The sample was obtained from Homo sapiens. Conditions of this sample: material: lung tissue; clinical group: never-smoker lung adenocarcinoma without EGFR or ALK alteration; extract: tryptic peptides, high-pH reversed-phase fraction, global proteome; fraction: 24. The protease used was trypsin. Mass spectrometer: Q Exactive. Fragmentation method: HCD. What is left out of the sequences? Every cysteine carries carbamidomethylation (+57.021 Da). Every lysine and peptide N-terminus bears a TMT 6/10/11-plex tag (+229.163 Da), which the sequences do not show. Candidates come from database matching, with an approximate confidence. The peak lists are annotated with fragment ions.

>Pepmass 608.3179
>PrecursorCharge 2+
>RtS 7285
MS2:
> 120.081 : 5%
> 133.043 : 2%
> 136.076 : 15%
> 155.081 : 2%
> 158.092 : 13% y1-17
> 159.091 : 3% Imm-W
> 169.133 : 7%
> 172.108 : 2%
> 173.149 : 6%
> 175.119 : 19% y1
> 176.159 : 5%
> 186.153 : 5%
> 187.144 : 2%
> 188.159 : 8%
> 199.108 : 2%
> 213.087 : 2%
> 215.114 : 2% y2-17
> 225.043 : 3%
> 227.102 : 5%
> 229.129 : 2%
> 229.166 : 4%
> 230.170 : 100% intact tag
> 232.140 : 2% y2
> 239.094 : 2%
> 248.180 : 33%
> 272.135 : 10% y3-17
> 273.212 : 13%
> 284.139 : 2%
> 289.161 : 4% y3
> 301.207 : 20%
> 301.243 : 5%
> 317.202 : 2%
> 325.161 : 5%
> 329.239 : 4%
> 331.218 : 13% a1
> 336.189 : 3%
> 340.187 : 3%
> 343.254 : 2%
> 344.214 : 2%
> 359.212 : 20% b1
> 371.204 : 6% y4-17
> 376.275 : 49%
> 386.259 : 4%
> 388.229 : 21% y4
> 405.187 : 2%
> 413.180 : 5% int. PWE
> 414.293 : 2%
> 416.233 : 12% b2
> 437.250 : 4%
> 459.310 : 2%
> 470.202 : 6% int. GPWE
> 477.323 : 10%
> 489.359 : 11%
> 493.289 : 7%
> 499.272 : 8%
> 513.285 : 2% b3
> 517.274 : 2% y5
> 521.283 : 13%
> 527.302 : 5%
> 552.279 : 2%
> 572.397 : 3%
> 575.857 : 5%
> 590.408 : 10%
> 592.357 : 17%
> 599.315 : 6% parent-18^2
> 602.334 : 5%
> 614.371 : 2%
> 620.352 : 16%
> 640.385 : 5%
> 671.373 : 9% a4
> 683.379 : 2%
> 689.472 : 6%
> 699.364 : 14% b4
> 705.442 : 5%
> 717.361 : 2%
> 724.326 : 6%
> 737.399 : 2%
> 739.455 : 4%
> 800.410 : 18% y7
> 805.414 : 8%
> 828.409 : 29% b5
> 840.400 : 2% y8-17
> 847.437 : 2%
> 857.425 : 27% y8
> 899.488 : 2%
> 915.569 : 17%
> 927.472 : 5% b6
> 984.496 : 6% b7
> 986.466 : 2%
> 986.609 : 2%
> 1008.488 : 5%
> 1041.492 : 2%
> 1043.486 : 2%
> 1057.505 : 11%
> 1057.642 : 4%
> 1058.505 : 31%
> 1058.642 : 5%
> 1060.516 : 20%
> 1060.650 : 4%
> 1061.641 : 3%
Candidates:
1. EGPWEVGGR, probability 0.99
Modified residues: only the fixed ones
Molecular formula: C51[13C]4H83N14[15N]O16
Monoisotopic mass: 1214.6247 Da
Precursor error: -2.8 ppm
Matched intensity: 41%
From protein: Junctional cadherin 5-associated protein (JCAD, Q9P266)
Protein positions: 151-159
Order not shown by the fragments: none